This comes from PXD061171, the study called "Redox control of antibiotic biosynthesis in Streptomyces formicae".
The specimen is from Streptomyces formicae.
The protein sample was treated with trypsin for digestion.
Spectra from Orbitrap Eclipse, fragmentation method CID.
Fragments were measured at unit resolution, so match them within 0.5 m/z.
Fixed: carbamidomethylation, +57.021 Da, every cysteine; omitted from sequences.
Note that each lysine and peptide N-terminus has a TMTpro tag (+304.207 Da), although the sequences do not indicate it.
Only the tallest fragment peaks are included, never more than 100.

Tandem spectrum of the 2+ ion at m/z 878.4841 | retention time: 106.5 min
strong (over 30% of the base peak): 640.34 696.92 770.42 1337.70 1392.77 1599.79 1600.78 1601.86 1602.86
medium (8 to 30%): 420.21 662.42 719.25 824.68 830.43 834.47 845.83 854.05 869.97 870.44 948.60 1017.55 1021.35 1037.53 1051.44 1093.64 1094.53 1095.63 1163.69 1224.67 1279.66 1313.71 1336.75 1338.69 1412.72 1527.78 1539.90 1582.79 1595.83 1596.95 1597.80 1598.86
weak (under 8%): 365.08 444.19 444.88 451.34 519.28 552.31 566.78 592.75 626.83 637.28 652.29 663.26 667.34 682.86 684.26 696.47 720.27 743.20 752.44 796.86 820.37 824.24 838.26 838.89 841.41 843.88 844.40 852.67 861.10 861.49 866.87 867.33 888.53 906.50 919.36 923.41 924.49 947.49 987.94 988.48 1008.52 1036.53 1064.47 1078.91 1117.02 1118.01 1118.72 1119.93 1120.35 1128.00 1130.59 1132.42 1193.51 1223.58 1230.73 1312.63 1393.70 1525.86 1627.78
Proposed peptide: DIEFNLFEVLGR
Confidence: probable, 90%
Elemental formula: C75[13C]7H127N17[15N]2O23
Theoretical neutral mass: 1754.9528 Da
Precursor mass error: +0.5 ppm
Backbone bonds with an ion: 7 of 11
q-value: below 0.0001
Measured neutral mass: 1754.954 Da
Peak labels: 420.21 b1; 444.19 y4; 662.42 b3; 663.26 b3 isotope; 906.50 b5-NH3; 923.41 b5; 947.49 y8; 1008.52 a6; 1036.53 b6; 1094.53 y9; 1223.58 y10; 1312.63 b8; 1336.75 y11